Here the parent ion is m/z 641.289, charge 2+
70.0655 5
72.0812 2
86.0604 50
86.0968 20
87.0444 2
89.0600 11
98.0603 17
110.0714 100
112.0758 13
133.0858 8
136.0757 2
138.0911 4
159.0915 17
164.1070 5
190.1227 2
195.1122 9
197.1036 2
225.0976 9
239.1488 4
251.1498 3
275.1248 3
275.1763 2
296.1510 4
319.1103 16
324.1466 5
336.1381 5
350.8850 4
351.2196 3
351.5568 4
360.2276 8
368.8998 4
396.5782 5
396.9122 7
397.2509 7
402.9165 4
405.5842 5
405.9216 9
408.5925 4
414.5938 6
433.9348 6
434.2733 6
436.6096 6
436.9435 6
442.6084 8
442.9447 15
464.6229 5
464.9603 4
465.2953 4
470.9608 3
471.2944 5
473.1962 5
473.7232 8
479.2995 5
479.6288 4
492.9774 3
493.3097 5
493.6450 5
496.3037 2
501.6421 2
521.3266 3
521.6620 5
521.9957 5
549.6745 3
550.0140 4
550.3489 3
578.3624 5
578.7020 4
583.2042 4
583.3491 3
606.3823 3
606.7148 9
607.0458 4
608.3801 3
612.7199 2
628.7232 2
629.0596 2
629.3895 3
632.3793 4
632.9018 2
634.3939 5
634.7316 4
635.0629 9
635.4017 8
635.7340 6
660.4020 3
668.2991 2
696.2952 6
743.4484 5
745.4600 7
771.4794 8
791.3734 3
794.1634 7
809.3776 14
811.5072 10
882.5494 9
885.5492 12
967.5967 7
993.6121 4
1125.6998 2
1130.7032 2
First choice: HSDNELLHWM (confidence 45%) or something else (confidence 55%)
Precursor neutral mass: 1280.563 Da
Assigned peaks: immonium H 110.0714 | immonium L/I 86.0968 | immonium W 159.0915 | b7 809.3776 | b2 225.0976 | b8^2 473.7232 | b6 696.2952 | y3 473.1962 | y2 336.1381 | b5 583.2042 | b7-18 791.3734 | a6 668.2991 | a2 197.1036

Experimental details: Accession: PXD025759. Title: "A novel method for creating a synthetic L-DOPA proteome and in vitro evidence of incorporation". Source species: Homo sapiens. Sample conditions: strain: SH-SY5Y; material: cell lysate tryptic digest (pooled, untreated cells); treatment: tyrosinase conversion; dose: tyrosinase:peptide 10:1. The protease used was trypsin. Measured on Q Exactive.